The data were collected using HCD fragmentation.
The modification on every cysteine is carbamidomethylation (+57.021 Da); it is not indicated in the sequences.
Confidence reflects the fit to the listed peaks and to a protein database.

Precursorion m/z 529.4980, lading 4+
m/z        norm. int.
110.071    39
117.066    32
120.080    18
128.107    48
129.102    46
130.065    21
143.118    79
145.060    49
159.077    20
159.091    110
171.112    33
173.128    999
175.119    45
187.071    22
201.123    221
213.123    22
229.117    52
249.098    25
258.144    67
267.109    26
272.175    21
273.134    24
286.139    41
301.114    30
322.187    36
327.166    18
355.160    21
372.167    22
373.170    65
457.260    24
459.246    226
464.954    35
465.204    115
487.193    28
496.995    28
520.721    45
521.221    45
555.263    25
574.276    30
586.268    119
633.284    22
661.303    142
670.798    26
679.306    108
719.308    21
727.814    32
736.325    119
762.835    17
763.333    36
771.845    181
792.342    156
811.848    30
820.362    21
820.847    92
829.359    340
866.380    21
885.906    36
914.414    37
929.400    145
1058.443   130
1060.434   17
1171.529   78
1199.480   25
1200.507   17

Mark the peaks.
m/z 175.119: y1 +R
m/z 322.187: y2 +F
m/z 459.246: y3 +H
m/z 574.276: y4 +D
m/z 661.303: y5 +S
m/z 792.342: y6 +M
m/z 929.400: y7 +H
m/z 465.204: y7^2
m/z 1058.443: y8 +E
m/z 1171.529: y9 +L
m/z 586.268: y9^2
m/z 679.306: y10^2 +W
m/z 736.325: y11^2 +N
m/z 771.845: y12^2 +A
m/z 829.359: y13^2 +D
m/z 885.906: y14^2 +L
m/z 914.414: y15^2 +G
m/z 201.123: b2 +TV
m/z 520.721: y8-18^2
m/z 670.798: y10-17^2
m/z 727.814: y11-17^2
m/z 763.333: y12-17^2
m/z 820.847: y13-17^2
m/z 327.166: b4-18
m/z 762.835: b14-17^2
m/z 820.362: b15-17^2
m/z 173.128: a2
m/z 117.066: internal SG-28
m/z 143.118: internal GL-28
m/z 145.060: internal SG
m/z 159.077: internal DA-28
m/z 171.112: internal GL
m/z 187.071: internal DA
m/z 229.117: internal LD
m/z 249.098: internal EH-18
m/z 258.144: internal SGL
m/z 267.109: internal EH
m/z 286.139: internal GLD
m/z 301.114: internal DAN
m/z 372.167: internal ANW
m/z 373.170: internal SGLD
m/z 487.193: internal DANW
m/z 110.071: imm H
m/z 120.080: imm F
m/z 159.091: imm W
m/z 521.221: y8-18^2 13C

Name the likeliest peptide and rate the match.
TVSGLDANWLEHMSDHFR
Probability: 0.99
Alternative assignments: none close

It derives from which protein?
Raftlin (RFTN1, Q14699), residues 310 to 327.

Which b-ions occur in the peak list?
b2.

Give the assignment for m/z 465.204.
Identity of m/z 465.204: y7^2 - the last 7 residues (HMSDHFR), charge 2+.

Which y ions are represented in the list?
y1, y2, y3, y4, y5, y6, y7, y8, y9, y10, y11, y12, y13, y14 and y15.